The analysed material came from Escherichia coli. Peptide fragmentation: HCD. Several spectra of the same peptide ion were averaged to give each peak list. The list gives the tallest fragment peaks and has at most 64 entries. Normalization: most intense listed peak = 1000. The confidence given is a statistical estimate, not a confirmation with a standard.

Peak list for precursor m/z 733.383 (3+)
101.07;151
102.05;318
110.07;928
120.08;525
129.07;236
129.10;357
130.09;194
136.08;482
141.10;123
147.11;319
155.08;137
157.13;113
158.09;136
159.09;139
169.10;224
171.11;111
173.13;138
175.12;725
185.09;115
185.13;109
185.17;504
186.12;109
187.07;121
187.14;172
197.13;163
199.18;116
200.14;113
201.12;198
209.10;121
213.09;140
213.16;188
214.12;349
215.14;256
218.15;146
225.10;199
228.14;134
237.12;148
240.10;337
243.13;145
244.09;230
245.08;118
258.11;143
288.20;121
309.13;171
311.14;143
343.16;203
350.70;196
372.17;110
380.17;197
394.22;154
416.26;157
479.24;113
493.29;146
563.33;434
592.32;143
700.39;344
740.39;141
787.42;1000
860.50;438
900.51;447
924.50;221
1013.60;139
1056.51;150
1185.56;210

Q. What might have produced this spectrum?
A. IVGNHAFTTDELISHFQLR
Posterior probability: 99%

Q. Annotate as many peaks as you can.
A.
* 101.07 = immonium Q
* 102.05 = immonium E
* 110.07 = immonium H
* 120.08 = immonium F
* 158.09 = y1-NH3+
* 173.13 = int IS-CO
* 175.12 = y1+
* 185.17 = a2+
* 201.12 = int IS
* 209.10 = int HA
* 213.16 = b2+
* 215.14 = int EL-CO
* 225.10 = int SH
* 243.13 = int EL
* 245.08 = int DE
* 288.20 = y2+
* 309.13 = int GNH
* 350.70 = y5++
* 372.17 = int SHF
* 380.17 = int GNHA
* 394.22 = y6++
* 416.26 = y3+
* 563.33 = y4+
* 592.32 = b6+
* 700.39 = y5+
* 787.42 = y6+
* 900.51 = y7+
* 1013.60 = y8+
* 1056.51 = b10+
* 1185.56 = b11+

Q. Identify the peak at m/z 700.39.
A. At m/z 700.39: y5+, corresponding to the last 5 residues (HFQLR), charge 1+.

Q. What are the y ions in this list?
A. y1, y2, y3, y4, y5, y6, y7 and y8.